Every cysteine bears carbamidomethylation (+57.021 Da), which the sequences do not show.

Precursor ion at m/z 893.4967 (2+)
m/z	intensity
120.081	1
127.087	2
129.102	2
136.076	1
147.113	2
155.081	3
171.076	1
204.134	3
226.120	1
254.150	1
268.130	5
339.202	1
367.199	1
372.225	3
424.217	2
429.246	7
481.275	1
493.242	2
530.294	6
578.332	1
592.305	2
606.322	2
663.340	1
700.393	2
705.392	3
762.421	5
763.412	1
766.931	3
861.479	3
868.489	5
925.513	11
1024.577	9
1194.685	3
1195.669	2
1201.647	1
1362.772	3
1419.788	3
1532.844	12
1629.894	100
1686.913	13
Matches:
1. VGPP[Oxidation]GPAGIVGPAGLTGPAGK | 90%
Modifications: oxidation on P4 | Molecular formula: C80H132N22O24 | Error: +0.2 ppm | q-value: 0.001
Peak labels: y1 +K 147.113, y2 +G 204.134, y4 +PA 372.225, y5 +G 429.246, y6 +T 530.294, y8 +GL 700.393, y10 +PA 868.489, y11 +G 925.513, y12 +V 1024.577, y14 +GI 1194.685, y16 +PA 1362.772, y17 +G 1419.788, y18 +P[Oxidation] 1532.844, y18²⁺ 766.931, y19 +P 1629.894, y20 +G 1686.913, b3 +VGP 254.150, b4 +P[Oxidation] 367.199, b5 +G 424.217, b7 +PA 592.305, b9 +GI 762.421, b10 +V 861.479, a2 129.102, a4 339.202, internal GP-CO 127.087, internal GP 155.081, internal P[Oxidation]G 171.076, internal GPA 226.120, internal GPP[Oxidation] 268.130, internal PP[Oxidation]GPAG 493.242

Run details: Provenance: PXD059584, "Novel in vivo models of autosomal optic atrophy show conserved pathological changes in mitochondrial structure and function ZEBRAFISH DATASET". The sample was taken from Danio rerio. Cleavage enzyme: trypsin. The mass spectrometer used for acquisition was Q Exactive. Note that fragments of known charge are reported as if singly charged.